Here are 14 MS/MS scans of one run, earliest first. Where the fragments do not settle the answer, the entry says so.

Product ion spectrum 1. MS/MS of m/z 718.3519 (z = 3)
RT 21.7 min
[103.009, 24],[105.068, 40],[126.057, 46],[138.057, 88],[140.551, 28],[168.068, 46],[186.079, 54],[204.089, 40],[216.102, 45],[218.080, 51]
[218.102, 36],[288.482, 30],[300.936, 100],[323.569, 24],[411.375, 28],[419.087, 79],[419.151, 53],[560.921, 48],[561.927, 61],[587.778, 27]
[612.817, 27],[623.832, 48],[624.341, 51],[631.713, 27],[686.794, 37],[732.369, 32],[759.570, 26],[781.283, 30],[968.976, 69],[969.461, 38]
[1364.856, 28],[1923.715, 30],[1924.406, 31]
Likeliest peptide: no peptide assigned

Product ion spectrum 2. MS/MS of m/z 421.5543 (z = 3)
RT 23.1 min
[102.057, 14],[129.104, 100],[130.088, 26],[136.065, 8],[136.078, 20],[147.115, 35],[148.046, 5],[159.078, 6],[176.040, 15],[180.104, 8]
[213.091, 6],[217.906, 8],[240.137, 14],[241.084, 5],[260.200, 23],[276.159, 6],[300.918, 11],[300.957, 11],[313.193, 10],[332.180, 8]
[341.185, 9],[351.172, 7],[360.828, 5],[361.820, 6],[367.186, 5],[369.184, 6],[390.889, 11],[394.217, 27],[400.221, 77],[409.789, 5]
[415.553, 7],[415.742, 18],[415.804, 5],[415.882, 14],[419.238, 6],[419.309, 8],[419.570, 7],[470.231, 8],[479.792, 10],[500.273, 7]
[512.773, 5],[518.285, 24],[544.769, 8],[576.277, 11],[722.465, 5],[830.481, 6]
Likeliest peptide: none found

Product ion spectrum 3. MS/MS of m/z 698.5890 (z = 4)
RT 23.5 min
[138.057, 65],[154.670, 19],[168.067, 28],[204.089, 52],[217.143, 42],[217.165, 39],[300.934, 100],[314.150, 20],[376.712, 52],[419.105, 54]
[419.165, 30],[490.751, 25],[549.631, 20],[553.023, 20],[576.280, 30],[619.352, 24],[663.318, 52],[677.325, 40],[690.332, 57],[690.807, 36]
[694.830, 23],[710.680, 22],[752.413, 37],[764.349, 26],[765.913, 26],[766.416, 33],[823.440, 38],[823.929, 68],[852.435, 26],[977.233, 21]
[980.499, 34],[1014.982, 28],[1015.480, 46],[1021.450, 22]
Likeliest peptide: not identified

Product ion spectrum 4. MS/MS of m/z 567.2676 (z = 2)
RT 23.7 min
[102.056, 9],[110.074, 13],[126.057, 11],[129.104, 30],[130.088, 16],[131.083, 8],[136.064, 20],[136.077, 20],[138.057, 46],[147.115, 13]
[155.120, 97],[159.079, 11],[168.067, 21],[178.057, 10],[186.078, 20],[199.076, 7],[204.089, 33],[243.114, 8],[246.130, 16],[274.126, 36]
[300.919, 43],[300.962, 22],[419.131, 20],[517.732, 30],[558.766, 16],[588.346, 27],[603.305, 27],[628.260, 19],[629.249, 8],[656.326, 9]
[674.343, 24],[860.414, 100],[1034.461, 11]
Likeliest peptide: none found

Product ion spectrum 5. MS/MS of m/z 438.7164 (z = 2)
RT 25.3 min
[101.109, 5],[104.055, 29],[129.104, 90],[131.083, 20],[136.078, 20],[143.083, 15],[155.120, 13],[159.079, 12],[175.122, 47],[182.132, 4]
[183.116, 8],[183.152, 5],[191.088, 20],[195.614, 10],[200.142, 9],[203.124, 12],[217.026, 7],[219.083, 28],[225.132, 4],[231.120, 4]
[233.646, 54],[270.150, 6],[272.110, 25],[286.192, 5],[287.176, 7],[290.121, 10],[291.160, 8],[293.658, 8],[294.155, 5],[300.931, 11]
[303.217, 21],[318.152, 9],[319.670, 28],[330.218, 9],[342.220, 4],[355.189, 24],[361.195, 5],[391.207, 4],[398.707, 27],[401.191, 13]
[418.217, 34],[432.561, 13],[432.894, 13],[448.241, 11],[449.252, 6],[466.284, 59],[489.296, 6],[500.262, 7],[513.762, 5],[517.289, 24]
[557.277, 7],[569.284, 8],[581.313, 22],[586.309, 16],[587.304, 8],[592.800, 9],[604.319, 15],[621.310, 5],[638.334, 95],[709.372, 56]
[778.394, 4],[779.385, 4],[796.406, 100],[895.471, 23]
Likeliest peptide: unidentified

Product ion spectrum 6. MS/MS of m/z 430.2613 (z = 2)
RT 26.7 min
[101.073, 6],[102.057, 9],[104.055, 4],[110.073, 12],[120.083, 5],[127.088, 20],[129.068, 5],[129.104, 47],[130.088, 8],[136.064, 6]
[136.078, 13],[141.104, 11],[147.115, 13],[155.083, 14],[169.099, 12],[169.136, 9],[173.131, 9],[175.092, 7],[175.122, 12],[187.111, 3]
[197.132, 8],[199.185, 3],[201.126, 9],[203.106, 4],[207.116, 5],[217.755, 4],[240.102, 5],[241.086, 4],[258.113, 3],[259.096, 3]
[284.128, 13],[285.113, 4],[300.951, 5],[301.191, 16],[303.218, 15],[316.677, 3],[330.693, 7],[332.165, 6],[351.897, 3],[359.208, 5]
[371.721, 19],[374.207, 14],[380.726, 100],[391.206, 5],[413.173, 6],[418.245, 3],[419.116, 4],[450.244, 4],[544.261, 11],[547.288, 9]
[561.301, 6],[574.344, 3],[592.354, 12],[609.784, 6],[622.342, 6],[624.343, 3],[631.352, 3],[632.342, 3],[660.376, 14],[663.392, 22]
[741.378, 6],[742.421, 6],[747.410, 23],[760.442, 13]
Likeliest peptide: KAVEEKR (confidence 0.65)
Annotation: E immonium 102.057, y1+ 175.122, y2+ 303.218, y5++ 330.693, y4+ 561.301, y5+ 660.376

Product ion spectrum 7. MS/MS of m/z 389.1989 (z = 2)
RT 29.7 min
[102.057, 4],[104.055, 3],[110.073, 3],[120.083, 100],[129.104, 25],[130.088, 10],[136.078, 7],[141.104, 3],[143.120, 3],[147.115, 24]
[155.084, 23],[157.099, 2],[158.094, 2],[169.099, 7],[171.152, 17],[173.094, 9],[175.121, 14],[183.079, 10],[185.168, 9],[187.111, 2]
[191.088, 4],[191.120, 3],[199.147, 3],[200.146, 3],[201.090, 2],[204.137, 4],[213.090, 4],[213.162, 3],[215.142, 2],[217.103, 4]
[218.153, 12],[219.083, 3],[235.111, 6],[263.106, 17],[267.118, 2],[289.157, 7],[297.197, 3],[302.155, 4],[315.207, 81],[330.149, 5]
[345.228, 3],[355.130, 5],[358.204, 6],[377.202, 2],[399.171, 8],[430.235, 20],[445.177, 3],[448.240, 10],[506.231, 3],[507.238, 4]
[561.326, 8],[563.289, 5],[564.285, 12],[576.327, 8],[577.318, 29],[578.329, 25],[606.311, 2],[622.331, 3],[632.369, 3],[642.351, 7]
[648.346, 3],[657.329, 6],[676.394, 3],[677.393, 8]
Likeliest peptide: EAFDPAK (confidence 0.98)
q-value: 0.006 | Protein's organism: Carnobacterium divergens
Annotation: a1+ 102.057, F immonium 120.083, y1-H2O+ 129.104, y1-NH3+ 130.088, internal-PA-CO 141.104, y1+ 147.115, internal-PA 169.099, a2+ 173.094, b2-H2O+ 183.079, b2+ 201.090, internal-DP 213.090, y2+ 218.153, internal-FD-CO 235.111, internal-FD 263.106, y5++ 289.157, y3-H2O+ 297.197, y3+ 315.207, b3-H2O+ 330.149, y4+ 430.235, b4-H2O+ 445.177, y6+ 648.346

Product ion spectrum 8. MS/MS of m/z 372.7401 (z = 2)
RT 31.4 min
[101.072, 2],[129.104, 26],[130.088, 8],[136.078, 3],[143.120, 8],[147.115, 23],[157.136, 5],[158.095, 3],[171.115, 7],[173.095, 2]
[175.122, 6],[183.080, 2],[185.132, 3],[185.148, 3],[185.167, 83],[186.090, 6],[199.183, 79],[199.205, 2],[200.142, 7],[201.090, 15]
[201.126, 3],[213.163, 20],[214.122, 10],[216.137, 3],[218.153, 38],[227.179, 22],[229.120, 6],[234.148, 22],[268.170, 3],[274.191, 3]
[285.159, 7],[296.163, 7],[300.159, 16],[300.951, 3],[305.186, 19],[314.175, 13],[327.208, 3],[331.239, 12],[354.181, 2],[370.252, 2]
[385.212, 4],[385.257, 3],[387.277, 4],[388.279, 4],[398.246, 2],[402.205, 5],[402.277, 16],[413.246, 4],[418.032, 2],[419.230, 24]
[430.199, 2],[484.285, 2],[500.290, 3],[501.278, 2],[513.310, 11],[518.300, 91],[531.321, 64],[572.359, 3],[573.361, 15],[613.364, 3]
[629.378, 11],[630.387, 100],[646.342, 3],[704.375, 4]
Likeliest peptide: LLVNASK (confidence 0.90)
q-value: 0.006
Annotation: y1-H2O+ 129.104, y1-NH3+ 130.088, y1+ 147.115, a2+ 199.183, y2-H2O+ 216.137, b2+ 227.179, y2+ 234.148, internal-VNA 285.159, y3+ 305.186, internal-LVN 327.208, internal-LVNA 398.246, y4-NH3+ 402.205, y4+ 419.230, y5-H2O+ 500.290, y5-NH3+ 501.278, y5+ 518.300
Further peaks fit a co-eluting peptide: IVEAIAK (2+, m/z 372.24): b2+ 213.163, y2+ 218.153, y3+ 331.239, y4+ 402.277, b4+ 413.246, y5+ 531.321, y6+ 630.387

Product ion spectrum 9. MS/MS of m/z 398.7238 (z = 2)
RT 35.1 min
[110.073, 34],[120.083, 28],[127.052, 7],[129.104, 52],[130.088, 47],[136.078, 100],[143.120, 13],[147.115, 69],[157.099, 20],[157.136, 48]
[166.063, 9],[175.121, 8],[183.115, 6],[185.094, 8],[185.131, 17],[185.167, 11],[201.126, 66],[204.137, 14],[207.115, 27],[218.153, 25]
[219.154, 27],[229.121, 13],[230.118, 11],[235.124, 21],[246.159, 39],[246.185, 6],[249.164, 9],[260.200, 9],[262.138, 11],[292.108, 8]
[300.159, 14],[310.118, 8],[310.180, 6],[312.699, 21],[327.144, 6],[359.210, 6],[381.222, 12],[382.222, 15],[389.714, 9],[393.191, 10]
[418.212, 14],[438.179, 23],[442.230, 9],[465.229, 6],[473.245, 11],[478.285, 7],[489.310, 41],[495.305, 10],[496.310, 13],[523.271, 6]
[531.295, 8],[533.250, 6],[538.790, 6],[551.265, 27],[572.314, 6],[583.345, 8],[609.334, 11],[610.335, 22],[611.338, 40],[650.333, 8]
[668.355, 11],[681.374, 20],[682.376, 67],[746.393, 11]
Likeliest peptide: NHGEIVK (confidence 0.65)
Annotation: H immonium 110.073, y1-H2O+ 129.104, y1-NH3+ 130.088, y1+ 147.115, y2+ 246.185, b3-NH3+ 292.108, internal-GEI 300.159, b4+ 438.179, a5+ 523.271, b5-H2O+ 533.250, b5+ 551.265, b6+ 650.333

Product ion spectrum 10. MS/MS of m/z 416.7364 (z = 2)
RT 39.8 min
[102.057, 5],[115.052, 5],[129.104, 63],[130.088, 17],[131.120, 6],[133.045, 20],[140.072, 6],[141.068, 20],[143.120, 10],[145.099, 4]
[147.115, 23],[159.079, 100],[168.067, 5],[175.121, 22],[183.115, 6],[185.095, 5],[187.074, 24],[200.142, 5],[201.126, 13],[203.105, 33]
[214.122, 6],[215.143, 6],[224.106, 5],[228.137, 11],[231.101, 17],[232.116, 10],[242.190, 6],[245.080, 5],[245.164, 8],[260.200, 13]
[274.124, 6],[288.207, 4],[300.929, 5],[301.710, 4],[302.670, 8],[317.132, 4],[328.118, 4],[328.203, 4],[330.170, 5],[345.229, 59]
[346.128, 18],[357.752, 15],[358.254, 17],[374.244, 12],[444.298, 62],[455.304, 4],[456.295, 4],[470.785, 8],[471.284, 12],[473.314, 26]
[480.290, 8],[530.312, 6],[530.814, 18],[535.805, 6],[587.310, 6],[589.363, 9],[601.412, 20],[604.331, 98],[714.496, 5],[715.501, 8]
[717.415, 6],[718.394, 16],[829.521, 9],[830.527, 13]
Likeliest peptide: GGLC(cam)VGIR picked at isotope +1 (confidence 0.90)
Annotation: b2+ 115.052, C(cam) immonium 133.045, y1+ 175.121, a3+ 200.142, b3+ 228.137, y2+ 288.207, y5++ 302.670, internal-C(cam)VG 317.132, y3-NH3+ 328.203, y3+ 345.229, y4+ 444.298, y5-NH3+ 587.310, y5+ 604.331, y6+ 717.415

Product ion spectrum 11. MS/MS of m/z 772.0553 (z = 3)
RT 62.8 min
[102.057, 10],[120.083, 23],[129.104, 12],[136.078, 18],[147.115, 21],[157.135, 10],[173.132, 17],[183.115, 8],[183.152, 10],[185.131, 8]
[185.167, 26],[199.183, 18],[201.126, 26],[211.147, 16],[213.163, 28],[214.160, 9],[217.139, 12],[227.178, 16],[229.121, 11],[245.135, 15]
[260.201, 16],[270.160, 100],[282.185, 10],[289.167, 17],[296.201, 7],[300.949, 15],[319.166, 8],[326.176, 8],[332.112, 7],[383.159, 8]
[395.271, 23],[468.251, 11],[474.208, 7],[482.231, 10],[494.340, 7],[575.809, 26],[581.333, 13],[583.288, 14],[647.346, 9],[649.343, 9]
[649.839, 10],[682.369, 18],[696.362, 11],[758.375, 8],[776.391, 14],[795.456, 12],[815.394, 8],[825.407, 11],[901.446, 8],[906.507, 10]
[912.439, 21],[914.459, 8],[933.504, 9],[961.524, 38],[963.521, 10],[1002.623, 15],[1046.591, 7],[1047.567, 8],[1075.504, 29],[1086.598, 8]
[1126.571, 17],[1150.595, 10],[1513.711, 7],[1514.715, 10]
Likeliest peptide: AHNIFVISDEIYSELTYGDK (confidence 0.99)
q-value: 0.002 | Protein's organism: Carnobacterium divergens
Annotation: E immonium 102.057, F immonium 120.083, y1-H2O+ 129.104, Y immonium 136.078, y1+ 147.115, y3+ 319.166, internal-SDE 332.112, y4+ 482.231, b5+ 583.288, b6+ 682.369, y6+ 696.362, b7+ 795.456, y7+ 825.407, y8+ 912.439, y9+ 1075.504, b10+ 1126.571

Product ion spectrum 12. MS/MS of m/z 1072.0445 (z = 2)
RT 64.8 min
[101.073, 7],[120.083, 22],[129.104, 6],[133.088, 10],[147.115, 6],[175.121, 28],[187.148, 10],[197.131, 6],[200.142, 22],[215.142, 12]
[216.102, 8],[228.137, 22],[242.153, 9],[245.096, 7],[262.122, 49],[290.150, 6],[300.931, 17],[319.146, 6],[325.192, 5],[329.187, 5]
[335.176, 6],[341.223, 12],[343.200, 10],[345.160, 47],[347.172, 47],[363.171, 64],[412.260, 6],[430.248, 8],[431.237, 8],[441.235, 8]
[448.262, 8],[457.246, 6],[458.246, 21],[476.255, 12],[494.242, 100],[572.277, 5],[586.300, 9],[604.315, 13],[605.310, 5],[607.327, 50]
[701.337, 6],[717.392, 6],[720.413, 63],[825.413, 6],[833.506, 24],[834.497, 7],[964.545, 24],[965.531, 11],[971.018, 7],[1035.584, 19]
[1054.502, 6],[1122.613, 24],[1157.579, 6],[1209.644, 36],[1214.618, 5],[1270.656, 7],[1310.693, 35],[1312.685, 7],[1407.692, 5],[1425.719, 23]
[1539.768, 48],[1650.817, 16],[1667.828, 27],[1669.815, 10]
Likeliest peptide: FNTLQNDTSSAMILIFGDR (confidence 0.99)
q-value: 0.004 | Protein's organism: Carnobacterium divergens
Annotation: Q immonium 101.073, F immonium 120.083, y1+ 175.121, internal-TL-CO 187.148, internal-TL-H2O 197.131, internal-TL 215.142, internal-NT 216.102, internal-LQ 242.153, b2-NH3+ 245.096, b2+ 262.122, y2+ 290.150, internal-TLQ-H2O 325.192, internal-NTL 329.187, a3+ 335.176, internal-TLQ 343.200, b3-H2O+ 345.160, y3+ 347.172, b3+ 363.171, a4+ 448.262, internal-NTLQ 457.246, b4-H2O+ 458.246, b4+ 476.255, y4+ 494.242, b5-H2O+ 586.300, b5+ 604.315, y5+ 607.327, b6-NH3+ 701.337, y6+ 720.413, y15-H2O++ 825.413, y7+ 833.506, y8+ 964.545, y9+ 1035.584, y10+ 1122.613, y11+ 1209.644, y12+ 1310.693, y13+ 1425.719, y14+ 1539.768, y15+ 1667.828

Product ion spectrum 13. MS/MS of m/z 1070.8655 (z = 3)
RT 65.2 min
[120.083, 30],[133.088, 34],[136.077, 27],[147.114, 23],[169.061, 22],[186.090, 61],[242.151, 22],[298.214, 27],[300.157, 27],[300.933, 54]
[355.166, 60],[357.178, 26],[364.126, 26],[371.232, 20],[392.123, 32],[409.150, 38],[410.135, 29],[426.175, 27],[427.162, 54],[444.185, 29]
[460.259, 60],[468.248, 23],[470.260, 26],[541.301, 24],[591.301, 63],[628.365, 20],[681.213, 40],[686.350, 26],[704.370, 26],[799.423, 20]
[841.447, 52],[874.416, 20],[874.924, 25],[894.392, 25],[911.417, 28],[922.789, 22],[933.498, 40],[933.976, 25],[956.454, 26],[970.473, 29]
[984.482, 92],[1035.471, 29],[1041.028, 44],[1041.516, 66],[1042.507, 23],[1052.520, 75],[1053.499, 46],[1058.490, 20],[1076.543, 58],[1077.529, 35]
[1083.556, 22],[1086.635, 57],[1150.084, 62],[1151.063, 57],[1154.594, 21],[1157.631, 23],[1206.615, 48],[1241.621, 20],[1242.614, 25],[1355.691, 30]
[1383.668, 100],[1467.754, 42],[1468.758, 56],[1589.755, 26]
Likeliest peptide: unassigned

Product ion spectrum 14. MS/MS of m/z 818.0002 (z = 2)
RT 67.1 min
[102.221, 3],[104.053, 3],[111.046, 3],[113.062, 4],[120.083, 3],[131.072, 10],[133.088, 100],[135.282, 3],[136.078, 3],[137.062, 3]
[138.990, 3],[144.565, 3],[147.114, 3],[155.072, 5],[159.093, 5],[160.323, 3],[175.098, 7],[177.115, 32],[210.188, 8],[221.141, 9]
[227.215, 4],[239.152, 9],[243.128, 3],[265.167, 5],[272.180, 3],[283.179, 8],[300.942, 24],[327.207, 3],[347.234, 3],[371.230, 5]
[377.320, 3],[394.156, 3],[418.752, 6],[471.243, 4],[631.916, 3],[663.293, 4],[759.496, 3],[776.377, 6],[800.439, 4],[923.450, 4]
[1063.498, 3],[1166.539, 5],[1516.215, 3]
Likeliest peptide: unassigned

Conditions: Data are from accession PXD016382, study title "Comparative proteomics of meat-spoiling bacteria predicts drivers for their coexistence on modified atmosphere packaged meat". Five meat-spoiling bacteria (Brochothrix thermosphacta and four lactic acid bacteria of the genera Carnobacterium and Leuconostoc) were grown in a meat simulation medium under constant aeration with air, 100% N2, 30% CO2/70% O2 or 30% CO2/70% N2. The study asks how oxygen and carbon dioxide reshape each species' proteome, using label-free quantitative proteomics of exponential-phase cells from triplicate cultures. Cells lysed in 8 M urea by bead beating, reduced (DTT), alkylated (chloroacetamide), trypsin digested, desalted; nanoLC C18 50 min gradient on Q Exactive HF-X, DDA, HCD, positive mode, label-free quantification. Conditions of this sample: material: bacterial cells; medium: meat simulation medium; time: exponential growth phase. The peptides come from proteins digested with trypsin. The fragmentation method was HCD, and the measurements were made on Q Exactive HF-X.